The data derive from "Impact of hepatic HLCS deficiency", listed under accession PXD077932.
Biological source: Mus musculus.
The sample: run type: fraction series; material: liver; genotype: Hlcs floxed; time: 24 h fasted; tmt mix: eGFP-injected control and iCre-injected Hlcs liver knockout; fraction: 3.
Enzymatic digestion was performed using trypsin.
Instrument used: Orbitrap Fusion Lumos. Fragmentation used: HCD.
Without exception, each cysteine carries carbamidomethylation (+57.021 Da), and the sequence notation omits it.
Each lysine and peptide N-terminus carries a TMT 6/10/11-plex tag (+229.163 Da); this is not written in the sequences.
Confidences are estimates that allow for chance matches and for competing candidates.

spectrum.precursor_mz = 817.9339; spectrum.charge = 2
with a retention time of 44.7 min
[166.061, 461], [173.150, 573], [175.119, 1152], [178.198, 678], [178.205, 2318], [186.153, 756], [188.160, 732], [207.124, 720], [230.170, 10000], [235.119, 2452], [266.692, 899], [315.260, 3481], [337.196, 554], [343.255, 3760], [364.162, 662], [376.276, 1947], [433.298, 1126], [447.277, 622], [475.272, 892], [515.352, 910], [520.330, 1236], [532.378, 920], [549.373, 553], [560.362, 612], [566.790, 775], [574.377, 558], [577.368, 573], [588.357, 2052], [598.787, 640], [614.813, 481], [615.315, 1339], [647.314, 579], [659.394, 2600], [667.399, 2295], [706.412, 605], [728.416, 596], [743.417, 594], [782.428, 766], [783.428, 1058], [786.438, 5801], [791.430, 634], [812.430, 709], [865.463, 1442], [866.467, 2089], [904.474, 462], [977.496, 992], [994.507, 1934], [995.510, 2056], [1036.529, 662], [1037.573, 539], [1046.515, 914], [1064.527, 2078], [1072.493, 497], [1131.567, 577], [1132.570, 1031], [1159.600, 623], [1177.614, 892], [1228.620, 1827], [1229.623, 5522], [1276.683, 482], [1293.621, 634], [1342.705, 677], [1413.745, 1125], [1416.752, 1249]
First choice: LPHEM(ox)DFSGK
Chance of being right: 0.99
PTMs: oxidation on M5
Monoisotopic mass: 1633.8540 Da
Precursor error: -0.4 ppm
Bond coverage: 8 of 9
Source protein: Glycine dehydrogenase (decarboxylating), mitochondrial (Gldc, Q91W43)
Residues: 253-262
Observed mass: 1633.853 Da
Residues the ladder does not order: P2-H3
Marked peaks: y1 = 376.276, y2 = 433.298, y3 = 520.330, y4 = 667.399, y5 = 782.428, b1 = 343.255, b3 = 577.368, b4 = 706.412, y6-CH4SO = 865.463, y7-CH4SO = 994.507, y8-CH4SO = 1131.567, y9-CH4SO = 1228.620, b6-CH4SO = 904.474, a1 = 315.260, a3 = 549.373, tag ion = 230.170, y7-CH4SO iso1 = 995.510